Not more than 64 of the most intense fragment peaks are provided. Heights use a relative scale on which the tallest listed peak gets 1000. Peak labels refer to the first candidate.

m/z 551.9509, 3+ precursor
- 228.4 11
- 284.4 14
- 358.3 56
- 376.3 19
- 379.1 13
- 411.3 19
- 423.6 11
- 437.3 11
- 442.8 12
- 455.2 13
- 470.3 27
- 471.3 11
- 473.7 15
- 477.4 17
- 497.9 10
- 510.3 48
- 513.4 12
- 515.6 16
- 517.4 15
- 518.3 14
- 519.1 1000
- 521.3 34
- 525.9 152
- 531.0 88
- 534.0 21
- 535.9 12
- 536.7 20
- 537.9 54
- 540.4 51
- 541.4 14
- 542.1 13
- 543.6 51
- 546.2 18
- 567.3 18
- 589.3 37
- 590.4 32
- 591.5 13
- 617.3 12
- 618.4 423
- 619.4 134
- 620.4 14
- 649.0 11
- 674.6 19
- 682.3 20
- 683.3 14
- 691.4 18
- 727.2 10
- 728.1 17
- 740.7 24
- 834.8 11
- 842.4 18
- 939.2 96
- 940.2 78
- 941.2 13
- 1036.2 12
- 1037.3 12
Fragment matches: y9(2+) 519.1 | b4 618.4 | b4 isotope 619.4 | y8 939.2 | b2 358.3 | y4 510.3 | y8(2+) 470.3 | b12(2+) 740.7 | y6 682.3
Proposed peptide: (tmt)-GAPYPPC(cam)DGVHVR
Estimated probability: 99%
Competing matches: none close
Chemical formula: C70[13C]4H113N20[15N]O20S
Error: +0.8 ppm
Cleavages seen: 6 of 12
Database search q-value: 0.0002
Protein match: Beta-1,3-galactosyl-O-glycosyl-glycoprotein beta-1,6-N-acetylglucosaminyltransferase (GCNT1, Q02742)
Location: 366-378
Organism: Homo sapiens
Measured neutral mass: 1652.831 Da
Stretches of unproven order: G1-A2, P3-Y4, P6-C7, D8-G9, V10-V12

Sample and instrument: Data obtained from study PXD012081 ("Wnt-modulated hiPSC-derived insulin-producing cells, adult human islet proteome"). The sample derives from Homo sapiens. Recorded for this sample: run type: fraction series; material: hiPSC-derived pancreatic endocrine cells and adult pancreatic islets (mixed in TMT pool); extract: basic pH reversed-phase peptide fraction. Proteins were subjected to digestion with trypsin. Instrument: Orbitrap Fusion (fragmentation by CID). Expect fragment mass errors of up to 0.5 m/z.